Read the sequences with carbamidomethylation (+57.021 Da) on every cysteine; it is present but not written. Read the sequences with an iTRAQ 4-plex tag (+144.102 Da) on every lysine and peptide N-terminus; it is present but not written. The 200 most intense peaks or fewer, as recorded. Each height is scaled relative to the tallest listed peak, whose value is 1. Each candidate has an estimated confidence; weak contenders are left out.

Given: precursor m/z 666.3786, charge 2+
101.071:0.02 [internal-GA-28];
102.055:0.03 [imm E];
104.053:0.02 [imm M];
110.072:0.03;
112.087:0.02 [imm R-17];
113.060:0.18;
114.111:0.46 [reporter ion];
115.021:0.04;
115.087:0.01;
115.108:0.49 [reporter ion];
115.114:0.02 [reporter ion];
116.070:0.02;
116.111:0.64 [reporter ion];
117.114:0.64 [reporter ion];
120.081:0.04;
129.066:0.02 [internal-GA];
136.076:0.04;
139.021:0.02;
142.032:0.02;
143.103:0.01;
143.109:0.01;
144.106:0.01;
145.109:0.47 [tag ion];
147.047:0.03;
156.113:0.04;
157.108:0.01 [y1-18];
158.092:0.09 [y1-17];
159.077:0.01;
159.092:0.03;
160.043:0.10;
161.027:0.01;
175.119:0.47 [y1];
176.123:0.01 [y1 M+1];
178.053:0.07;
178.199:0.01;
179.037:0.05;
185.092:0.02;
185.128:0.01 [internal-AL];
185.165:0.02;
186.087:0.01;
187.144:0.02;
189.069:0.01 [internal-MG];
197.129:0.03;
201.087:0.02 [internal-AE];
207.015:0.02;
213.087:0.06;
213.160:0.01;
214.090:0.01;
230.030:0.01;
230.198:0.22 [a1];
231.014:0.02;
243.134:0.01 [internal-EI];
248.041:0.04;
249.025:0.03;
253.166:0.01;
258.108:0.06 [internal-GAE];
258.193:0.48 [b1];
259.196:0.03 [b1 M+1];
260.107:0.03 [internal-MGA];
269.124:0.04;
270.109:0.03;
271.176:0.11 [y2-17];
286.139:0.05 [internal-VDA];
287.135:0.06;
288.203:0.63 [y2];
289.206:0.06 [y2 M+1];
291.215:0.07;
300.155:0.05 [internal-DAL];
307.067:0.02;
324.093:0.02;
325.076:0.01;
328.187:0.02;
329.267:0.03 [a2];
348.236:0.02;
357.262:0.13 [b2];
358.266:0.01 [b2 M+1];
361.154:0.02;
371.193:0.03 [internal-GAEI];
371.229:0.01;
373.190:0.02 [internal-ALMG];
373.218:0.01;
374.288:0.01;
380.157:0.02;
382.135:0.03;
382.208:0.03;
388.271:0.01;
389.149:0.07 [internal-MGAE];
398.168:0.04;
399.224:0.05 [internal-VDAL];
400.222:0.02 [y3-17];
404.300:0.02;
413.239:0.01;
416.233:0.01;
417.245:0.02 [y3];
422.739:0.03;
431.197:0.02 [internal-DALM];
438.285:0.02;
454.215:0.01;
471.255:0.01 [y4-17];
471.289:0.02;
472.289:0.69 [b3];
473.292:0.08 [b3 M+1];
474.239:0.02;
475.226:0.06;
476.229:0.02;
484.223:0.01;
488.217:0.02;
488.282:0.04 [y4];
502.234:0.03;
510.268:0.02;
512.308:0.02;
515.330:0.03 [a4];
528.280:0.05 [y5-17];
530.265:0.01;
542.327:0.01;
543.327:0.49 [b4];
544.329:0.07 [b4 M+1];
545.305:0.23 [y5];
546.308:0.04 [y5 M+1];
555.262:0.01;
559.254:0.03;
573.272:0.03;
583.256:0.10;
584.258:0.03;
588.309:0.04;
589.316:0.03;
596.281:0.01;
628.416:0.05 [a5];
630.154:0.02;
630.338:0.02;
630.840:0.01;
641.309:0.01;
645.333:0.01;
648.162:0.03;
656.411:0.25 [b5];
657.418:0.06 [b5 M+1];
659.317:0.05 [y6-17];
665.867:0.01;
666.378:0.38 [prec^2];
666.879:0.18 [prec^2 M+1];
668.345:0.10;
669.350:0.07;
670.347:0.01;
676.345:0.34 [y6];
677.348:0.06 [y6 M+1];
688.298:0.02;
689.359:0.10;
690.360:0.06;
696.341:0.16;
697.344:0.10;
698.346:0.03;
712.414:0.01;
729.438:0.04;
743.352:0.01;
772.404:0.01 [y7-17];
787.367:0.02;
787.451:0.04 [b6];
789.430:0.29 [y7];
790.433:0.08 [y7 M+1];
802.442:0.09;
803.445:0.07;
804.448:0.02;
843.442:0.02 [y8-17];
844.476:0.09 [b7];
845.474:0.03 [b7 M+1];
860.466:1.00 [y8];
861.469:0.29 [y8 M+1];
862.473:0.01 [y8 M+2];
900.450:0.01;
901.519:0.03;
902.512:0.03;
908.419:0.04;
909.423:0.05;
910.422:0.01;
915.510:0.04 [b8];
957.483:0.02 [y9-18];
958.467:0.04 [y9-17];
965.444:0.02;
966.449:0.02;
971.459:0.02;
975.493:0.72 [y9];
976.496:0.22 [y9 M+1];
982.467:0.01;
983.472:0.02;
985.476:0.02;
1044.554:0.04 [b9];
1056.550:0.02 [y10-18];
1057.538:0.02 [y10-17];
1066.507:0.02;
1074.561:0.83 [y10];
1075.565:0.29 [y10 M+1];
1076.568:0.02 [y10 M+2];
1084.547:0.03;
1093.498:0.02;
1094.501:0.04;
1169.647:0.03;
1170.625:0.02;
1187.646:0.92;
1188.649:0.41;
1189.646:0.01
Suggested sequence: LVDALMGAEIR [firm, 99%]
Mods: only the fixed ones
Chemical formula: C55[13C]3H102N15[15N]O17S
Theoretical neutral mass: 1330.7401 Da
Share of listed intensity explained: 72%
Bonds covered: 10 of 10
From protein: Protein deacetylase HDAC6 (Hdac6, Q9Z2V5)
Position in protein: 193-203
Taxon: Mus musculus
Residues whose order the peaks leave open: none

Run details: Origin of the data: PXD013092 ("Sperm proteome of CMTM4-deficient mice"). This one is from Mus musculus. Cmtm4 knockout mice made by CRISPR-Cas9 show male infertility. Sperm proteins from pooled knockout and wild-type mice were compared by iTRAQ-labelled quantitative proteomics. Sample details: material: sperm; itraq mix: Cmtm4 knockout and wild type. Digestion: trypsin. Recorded on Q Exactive.